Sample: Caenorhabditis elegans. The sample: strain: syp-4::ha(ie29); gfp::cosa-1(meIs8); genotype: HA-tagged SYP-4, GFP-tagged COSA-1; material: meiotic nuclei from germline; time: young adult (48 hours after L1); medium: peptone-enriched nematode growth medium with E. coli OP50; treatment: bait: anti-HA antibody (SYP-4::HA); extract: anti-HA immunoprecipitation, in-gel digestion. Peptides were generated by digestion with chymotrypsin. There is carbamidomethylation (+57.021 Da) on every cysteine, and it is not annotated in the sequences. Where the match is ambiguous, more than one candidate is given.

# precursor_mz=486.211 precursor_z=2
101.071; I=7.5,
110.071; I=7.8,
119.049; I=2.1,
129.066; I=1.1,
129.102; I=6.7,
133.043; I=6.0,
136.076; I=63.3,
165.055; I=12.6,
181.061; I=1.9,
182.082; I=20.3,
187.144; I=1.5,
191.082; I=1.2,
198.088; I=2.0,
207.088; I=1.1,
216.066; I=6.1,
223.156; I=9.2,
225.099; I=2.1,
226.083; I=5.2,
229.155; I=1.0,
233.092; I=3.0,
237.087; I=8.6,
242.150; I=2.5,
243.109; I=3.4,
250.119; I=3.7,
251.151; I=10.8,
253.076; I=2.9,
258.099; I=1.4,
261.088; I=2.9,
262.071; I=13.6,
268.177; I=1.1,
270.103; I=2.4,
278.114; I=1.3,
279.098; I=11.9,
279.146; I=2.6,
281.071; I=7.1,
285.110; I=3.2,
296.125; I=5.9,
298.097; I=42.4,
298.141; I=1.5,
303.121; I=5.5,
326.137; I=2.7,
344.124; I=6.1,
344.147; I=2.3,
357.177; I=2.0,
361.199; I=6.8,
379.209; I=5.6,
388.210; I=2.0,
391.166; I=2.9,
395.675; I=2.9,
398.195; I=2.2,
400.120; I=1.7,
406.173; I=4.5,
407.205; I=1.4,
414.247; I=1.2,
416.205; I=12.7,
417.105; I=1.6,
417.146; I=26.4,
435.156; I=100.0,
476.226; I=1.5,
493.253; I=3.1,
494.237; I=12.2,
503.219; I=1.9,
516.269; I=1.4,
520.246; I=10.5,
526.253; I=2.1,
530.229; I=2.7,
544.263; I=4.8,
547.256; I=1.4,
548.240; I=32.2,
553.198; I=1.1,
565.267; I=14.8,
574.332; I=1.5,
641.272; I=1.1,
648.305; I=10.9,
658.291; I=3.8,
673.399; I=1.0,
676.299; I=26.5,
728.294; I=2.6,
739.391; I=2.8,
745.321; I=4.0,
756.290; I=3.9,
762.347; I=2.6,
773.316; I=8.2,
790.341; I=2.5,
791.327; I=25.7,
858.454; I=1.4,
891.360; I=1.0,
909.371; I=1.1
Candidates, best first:
- CHHIQNY, 99%
PTMs: only the fixed ones | Chemical formula: C41H58N14O12S | Theoretical neutral mass: 970.4079 Da | Intensity explained: 66% | Organism: Caenorhabditis elegans | Neutral mass: 970.407 Da
Peak assignments:
imm. Q	101.071
imm. H	110.071
a1	133.043
imm. Y	136.076
y1	182.082
int(HI-CO)	223.156
int(IQ)	242.150
int(QN)	243.109
int(HI)	251.151
a2	270.103
y2-H2O	278.114
y2-NH3	279.098
y2	296.125
b2	298.097
int(HIQ)	379.209
int(HHI)	388.210
b6++	395.675
y3-H2O	406.173
b3-H2O	417.146
b3	435.156
int(HIQN)	493.253
int(HHIQ)	516.269
y4-NH3	520.246
b4-H2O	530.229
b4	548.240
a5	648.305
b5-H2O	658.291
b5	676.299
a6	762.347
b6-NH3	773.316
b6	790.341